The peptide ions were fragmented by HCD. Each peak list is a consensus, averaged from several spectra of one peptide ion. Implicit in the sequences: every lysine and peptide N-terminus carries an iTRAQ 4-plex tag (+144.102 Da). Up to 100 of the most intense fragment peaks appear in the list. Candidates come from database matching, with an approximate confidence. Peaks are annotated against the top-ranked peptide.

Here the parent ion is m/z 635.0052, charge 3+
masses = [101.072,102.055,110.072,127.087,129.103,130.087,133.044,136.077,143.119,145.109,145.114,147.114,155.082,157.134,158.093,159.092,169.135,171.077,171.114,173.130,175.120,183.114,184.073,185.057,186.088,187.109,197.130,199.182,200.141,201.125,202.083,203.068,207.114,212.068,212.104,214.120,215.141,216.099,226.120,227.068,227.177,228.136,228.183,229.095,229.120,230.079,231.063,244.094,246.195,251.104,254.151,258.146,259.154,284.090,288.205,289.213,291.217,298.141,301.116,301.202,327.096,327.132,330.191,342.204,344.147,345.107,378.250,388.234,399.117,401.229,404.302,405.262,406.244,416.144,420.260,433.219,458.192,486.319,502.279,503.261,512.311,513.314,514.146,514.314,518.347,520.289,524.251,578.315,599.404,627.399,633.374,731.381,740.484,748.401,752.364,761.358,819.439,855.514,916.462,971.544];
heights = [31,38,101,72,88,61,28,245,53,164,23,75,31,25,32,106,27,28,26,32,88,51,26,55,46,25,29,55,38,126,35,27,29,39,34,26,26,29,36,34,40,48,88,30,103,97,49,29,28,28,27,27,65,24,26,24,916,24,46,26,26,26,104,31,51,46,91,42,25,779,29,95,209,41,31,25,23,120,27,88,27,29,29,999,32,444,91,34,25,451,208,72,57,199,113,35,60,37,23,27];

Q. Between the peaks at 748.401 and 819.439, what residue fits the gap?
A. The difference is 71.038, which corresponds to alanine (A), residue mass 71.037.

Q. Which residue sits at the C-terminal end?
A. K = lysine.

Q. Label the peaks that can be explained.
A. {"291.217": "y1 +K", "406.244": "y2 +D", "520.289": "y3 +N", "633.374": "y4 +I", "748.401": "y5 +D", "819.439": "y6 +A", "259.154": "b1 +N", "330.191": "b2 +A", "401.229": "b3 +A", "514.314": "b4 +I", "627.399": "b5 +I", "740.484": "b6 +L", "855.514": "b7 +D", "388.234": "y2-18", "502.279": "y3-18", "503.261": "y3-17", "731.381": "y5-17", "916.462": "y7-17", "486.319": "a4", "599.404": "a5", "158.093": "int(NA-28)", "186.088": "int(NA)", "199.182": "int(II-28)", "200.141": "int(IN-28)", "201.125": "int(LD-28)", "202.083": "int(DN-28)", "203.068": "int(DD-28)", "227.177": "int(II)", "228.136": "int(IN)", "229.120": "int(LD)", "230.079": "int(DN)", "231.063": "int(DD)", "301.116": "int(DNA)", "342.204": "int(ILD)", "344.147": "int(LDD)", "345.107": "int(DDN)", "416.144": "int(DDNA)", "458.192": "int(LDDN)", "145.109": "cleaved tag"}

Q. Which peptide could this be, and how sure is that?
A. {"NAAIILDDNADINDK": 0.99}